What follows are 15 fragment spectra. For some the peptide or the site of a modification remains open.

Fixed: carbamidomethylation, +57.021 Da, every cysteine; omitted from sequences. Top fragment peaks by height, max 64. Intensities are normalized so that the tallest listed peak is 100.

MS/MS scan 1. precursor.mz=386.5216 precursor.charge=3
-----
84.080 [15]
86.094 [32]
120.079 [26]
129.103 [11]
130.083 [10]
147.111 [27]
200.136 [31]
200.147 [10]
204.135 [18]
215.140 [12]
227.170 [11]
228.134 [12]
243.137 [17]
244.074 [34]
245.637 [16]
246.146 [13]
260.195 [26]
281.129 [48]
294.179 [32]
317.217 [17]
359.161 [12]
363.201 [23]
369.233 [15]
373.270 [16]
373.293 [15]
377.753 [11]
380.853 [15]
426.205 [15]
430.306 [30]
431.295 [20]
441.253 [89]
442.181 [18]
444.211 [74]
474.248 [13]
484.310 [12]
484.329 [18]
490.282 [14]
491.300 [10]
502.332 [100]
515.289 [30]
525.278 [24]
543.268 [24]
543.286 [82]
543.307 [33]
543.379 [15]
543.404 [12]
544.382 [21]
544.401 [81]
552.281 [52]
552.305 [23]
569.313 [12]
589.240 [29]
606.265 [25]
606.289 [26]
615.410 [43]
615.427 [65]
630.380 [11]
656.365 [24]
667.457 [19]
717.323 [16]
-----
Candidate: no reliable match
Precursor neutral mass: 1156.543 Da

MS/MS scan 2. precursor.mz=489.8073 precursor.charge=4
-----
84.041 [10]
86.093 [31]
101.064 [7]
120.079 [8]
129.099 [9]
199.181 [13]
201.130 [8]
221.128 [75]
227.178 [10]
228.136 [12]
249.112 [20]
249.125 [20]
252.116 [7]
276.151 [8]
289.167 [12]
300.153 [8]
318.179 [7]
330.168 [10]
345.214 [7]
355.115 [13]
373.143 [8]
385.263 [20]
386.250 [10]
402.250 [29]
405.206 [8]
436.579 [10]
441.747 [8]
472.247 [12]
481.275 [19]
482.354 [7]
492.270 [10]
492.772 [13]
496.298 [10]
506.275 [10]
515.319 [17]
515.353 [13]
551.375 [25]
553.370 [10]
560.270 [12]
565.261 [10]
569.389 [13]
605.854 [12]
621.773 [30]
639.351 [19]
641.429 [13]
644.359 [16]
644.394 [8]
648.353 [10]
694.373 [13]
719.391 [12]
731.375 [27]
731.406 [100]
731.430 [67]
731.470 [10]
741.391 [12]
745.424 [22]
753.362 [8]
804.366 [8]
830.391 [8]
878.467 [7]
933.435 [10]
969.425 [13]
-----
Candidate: no confident match
Precursor neutral mass: 1955.200 Da

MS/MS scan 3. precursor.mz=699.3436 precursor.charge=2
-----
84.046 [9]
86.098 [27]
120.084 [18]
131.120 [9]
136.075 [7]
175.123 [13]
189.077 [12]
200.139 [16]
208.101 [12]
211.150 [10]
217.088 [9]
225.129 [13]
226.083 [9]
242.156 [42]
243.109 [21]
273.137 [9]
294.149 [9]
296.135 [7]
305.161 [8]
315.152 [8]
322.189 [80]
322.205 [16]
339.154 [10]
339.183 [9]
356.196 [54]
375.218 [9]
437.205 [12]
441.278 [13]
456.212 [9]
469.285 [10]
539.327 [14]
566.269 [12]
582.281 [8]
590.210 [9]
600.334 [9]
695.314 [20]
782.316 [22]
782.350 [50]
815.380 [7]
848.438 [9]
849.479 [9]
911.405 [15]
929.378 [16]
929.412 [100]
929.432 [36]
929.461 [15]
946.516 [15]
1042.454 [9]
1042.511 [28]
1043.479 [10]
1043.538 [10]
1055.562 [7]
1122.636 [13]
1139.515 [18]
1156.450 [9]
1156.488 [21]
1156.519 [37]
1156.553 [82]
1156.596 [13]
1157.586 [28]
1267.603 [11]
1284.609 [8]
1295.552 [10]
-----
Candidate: IQNIFSEEDFR (0.90)
Precursor neutral mass: 1396.673 Da
Fragment annotation:
- y1, 175.12
- y2, 322.19
- y4, 566.27
- y5, 695.31
- y6, 782.32
- y7, 929.41
- y8, 1042.51
- y9, 1156.52
- y10, 1284.61
- b2, 242.16
- b3, 356.20
- b4, 469.29
- y2-NH3, 305.16
- y5-H2O^2, 339.15
- y7-H2O, 911.41
- y9-NH3, 1139.52
- b2-NH3, 225.13
- b7-NH3, 815.38
- imm E-H2O, 84.05
- imm L/I, 86.10
- imm F, 120.08

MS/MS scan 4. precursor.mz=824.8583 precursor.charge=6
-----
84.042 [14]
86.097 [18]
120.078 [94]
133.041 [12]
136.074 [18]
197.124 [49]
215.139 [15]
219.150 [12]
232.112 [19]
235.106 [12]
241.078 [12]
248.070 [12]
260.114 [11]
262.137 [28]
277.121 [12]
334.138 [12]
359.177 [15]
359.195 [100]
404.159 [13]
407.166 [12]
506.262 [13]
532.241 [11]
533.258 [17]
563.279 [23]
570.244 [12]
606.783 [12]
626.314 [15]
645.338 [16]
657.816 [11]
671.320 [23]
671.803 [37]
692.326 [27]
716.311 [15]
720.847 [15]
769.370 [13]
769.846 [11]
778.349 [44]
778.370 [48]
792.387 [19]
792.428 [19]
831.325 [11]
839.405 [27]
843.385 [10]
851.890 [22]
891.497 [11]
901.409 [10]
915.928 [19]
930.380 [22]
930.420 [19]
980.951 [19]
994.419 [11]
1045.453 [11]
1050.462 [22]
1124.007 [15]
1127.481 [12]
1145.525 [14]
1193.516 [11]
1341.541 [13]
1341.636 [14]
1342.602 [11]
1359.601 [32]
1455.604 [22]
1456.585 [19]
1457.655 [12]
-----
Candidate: unidentified
Precursor neutral mass: 4943.106 Da

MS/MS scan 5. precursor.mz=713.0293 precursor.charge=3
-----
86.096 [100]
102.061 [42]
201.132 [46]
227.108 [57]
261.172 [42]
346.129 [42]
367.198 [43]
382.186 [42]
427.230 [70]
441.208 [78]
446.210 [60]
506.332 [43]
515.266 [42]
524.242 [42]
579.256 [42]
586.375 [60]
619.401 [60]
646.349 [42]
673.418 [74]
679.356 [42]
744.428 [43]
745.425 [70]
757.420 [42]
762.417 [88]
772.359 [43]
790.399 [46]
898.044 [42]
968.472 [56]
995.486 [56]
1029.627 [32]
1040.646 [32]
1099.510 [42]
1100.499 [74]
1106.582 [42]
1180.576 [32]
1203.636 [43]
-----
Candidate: unassigned
Precursor neutral mass: 2136.066 Da

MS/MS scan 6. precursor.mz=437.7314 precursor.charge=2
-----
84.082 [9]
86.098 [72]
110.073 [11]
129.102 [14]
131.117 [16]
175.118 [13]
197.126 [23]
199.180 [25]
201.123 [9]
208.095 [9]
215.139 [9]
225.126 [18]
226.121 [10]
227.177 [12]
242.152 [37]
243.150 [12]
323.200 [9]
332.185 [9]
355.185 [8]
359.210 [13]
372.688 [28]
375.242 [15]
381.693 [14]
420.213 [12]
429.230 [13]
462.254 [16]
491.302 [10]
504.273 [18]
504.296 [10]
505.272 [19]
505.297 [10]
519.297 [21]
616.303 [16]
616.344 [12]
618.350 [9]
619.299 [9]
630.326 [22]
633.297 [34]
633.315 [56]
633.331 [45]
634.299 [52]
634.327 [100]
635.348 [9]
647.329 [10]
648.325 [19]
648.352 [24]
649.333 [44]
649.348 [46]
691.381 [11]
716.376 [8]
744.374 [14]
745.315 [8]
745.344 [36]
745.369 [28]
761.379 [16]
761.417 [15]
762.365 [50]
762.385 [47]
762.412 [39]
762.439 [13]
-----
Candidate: IQEESLR (0.80) / none of these (0.20)
Precursor neutral mass: 873.448 Da
Fragment annotation:
- y1, 175.12
- y3, 375.24
- y4, 504.27
- y5, 633.32
- y6, 761.38
- b2, 242.15
- y5-NH3, 616.30
- b2-NH3, 225.13
- imm L/I, 86.10

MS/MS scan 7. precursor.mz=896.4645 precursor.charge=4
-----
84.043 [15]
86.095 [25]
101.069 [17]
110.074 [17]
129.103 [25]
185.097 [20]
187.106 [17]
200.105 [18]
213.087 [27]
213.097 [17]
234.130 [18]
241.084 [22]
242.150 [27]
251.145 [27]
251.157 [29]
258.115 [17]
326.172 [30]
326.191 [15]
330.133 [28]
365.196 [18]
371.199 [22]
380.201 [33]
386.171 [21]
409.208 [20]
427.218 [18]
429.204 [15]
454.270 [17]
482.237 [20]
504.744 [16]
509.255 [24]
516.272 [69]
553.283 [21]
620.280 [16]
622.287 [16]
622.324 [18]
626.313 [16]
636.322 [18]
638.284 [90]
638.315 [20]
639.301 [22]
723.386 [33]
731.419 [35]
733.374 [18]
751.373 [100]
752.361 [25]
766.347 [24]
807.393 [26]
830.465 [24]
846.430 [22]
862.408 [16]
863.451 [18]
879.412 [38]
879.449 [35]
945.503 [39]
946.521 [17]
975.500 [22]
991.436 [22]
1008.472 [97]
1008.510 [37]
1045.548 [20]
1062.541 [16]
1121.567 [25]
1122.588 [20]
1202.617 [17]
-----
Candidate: no peptide assigned
Precursor neutral mass: 3581.829 Da

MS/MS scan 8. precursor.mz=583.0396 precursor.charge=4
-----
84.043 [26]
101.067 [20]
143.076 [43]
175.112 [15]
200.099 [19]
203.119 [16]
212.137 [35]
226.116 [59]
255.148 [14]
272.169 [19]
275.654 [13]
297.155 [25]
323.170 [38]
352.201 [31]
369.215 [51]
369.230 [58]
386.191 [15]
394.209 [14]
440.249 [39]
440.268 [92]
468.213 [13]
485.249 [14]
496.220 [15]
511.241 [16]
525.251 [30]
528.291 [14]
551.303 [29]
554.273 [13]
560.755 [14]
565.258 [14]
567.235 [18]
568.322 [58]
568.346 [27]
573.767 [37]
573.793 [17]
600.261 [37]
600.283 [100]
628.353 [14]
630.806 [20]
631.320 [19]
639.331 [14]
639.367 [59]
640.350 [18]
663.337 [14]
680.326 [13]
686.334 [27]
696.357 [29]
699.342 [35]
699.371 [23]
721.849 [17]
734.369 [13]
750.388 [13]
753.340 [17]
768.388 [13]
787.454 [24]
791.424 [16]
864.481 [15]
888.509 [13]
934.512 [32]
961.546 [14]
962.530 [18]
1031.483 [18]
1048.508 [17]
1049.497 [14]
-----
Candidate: none found
Precursor neutral mass: 2328.129 Da

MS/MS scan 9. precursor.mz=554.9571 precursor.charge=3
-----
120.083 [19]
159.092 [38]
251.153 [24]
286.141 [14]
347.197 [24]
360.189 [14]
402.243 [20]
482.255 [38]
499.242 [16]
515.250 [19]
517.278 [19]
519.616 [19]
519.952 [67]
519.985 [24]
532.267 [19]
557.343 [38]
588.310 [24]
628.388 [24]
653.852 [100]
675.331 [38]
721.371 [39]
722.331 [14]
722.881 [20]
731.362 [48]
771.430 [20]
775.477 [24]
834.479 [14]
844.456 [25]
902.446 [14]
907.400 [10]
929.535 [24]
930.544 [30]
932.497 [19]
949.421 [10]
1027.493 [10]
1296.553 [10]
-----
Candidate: no peptide assigned
Precursor neutral mass: 1661.849 Da

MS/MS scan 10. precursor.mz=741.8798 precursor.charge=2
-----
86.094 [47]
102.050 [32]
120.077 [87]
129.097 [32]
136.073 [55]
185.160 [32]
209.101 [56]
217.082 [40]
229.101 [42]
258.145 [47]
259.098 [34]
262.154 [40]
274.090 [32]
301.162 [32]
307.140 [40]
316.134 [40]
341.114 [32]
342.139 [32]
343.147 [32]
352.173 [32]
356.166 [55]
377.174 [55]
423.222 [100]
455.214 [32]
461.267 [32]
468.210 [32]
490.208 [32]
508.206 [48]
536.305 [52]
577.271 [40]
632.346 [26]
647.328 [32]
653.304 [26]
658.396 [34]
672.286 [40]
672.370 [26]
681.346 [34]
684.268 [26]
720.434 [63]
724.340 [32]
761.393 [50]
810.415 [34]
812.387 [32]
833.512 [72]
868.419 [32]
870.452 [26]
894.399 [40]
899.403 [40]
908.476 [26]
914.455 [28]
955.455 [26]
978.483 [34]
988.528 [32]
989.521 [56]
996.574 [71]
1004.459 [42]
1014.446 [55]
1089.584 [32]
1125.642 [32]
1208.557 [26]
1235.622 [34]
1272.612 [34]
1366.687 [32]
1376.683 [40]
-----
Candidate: NNEEYLALIFEK (0.80) / none of these (0.20)
Precursor neutral mass: 1481.745 Da
Fragment annotation:
- y3, 423.22
- y4, 536.31
- y6, 720.43
- y7, 833.51
- y8, 996.57
- y2-H2O, 258.15
- imm L/I, 86.09

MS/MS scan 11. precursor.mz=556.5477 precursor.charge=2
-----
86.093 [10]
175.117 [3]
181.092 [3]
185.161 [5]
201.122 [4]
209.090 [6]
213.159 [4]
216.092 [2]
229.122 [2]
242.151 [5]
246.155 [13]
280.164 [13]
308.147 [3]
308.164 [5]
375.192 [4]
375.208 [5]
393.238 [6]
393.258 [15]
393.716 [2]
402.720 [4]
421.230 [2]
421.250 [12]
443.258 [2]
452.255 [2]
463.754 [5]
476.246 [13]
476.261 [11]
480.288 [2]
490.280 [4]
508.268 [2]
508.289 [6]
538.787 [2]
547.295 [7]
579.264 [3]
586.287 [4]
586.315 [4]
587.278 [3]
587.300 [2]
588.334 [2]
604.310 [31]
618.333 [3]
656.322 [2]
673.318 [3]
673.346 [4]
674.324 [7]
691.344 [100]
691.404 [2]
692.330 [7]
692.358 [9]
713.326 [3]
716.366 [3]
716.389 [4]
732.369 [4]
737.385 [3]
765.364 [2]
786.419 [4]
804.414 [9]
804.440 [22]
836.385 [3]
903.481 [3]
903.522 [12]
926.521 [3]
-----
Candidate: not identified
Precursor neutral mass: 1111.081 Da

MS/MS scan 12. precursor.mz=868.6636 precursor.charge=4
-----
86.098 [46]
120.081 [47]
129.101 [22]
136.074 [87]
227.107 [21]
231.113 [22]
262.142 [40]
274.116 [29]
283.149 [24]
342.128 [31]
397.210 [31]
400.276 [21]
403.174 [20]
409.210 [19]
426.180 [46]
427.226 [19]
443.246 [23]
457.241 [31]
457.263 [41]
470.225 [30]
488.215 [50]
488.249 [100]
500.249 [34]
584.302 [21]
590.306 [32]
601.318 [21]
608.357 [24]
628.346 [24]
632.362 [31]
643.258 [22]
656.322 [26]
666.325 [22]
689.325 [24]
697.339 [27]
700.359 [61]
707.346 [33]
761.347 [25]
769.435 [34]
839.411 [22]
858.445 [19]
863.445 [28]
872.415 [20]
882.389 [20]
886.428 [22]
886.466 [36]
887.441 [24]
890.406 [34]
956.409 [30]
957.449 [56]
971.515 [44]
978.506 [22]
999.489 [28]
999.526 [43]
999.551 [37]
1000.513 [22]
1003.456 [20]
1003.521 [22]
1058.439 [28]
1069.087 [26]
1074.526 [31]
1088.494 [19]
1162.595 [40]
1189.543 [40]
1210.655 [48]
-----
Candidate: no reliable match
Precursor neutral mass: 3470.625 Da

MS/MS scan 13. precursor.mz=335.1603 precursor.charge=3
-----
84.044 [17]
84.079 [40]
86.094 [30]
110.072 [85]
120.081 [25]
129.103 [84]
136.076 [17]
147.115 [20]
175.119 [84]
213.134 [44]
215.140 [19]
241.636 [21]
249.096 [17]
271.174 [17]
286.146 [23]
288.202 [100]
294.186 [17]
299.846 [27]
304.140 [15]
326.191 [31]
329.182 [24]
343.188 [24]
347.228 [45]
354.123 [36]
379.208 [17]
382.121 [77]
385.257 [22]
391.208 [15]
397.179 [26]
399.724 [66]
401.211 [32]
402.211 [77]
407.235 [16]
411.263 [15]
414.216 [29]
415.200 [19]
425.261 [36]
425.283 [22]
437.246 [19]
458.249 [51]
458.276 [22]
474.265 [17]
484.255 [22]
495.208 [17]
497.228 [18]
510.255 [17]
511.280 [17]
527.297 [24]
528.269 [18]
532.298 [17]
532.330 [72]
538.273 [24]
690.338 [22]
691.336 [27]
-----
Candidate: unidentified
Precursor neutral mass: 1002.459 Da

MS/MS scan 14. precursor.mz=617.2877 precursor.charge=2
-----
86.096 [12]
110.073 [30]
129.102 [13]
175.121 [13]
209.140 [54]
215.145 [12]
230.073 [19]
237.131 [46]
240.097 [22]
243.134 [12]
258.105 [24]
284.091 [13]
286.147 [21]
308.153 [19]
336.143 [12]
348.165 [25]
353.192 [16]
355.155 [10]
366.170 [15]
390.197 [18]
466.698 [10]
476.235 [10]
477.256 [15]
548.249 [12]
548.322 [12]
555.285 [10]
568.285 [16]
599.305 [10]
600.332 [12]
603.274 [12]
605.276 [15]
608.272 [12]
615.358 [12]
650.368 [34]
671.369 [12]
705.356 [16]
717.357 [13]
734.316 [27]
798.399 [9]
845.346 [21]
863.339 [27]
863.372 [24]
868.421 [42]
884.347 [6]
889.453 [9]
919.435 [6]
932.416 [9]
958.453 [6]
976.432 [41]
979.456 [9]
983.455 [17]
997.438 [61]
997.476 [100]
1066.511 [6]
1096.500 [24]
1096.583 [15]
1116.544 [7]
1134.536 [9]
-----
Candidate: HVEYEVSSQR (0.40) / none of these (0.60)
Precursor neutral mass: 1232.561 Da
Fragment annotation:
- y1, 175.12
- y6, 705.36
- y7, 868.42
- y8, 997.48
- b2, 237.13
- b3, 366.17
- y2-NH3, 286.15
- y8-H2O, 979.46
- b3-H2O, 348.17
- a2, 209.14
- imm H, 110.07

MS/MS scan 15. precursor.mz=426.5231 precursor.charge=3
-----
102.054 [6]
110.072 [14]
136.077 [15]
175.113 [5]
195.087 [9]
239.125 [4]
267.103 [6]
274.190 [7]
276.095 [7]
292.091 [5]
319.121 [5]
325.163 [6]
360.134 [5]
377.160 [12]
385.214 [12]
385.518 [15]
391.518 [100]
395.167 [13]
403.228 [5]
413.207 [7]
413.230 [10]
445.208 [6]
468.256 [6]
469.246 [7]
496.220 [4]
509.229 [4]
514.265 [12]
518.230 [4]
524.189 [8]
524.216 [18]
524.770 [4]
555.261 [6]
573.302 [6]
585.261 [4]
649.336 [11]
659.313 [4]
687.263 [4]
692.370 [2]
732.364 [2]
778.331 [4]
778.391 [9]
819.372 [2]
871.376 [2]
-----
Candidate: no peptide assigned
Precursor neutral mass: 1276.547 Da

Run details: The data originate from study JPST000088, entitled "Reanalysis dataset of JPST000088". The sample originates from Homo sapiens. enzyme=trypsin. Instrument = TripleTOF 5600.